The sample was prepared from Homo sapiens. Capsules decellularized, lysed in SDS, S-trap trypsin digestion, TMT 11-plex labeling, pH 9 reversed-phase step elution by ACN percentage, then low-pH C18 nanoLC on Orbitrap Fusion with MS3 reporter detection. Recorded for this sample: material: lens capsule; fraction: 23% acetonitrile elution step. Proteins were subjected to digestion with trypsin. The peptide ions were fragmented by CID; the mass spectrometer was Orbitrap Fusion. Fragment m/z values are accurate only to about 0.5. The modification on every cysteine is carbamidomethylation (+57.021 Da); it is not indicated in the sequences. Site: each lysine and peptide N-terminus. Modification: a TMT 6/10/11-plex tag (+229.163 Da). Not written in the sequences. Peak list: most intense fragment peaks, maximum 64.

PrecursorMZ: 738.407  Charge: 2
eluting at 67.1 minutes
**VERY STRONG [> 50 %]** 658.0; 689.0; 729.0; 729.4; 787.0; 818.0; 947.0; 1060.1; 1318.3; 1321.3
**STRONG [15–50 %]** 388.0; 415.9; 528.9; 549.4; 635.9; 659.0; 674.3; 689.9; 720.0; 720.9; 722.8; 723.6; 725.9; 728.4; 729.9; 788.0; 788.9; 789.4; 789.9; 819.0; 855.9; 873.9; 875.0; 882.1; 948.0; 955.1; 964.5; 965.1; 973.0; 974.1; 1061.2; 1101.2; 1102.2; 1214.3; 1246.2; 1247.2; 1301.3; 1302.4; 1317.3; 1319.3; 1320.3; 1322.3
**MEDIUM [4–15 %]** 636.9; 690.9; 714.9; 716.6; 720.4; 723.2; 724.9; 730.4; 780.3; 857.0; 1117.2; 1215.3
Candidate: WLEESVQLSR
Conf.: 0.95
Molecular formula: C63[13C]4H107N16[15N]O20
Calculated mass: 1474.7983 Da
Explained intensity: 47%
Backbone bonds with an ion: 7 of 9
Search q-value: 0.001
Protein match: Hepatic triacylglycerol lipase (LIPC, P11150)
Taxon: Homo sapiens
Neutral mass: 1474.799 Da
Stretches of unproven order: S5-Q7
Fragment assignments: 415.9 -> b(1), 528.9 -> b(2), 658.0 -> b(3), 659.0 -> b(3) M+1, 689.0 -> y(6), 689.9 -> y(6) M+1, 729.0 -> p-H2O++, 787.0 -> b(4), 788.0 -> b(4) M+1, 818.0 -> y(7), 819.0 -> y(7) M+1, 947.0 -> y(8), 948.0 -> y(8) M+1, 955.1 -> b(6)-H2O, 1060.1 -> y(9), 1061.2 -> y(9) M+1, 1101.2 -> b(7), 1102.2 -> b(7) M+1, 1214.3 -> b(8), 1215.3 -> b(8) M+1, 1301.3 -> b(9), 1302.4 -> b(9) M+1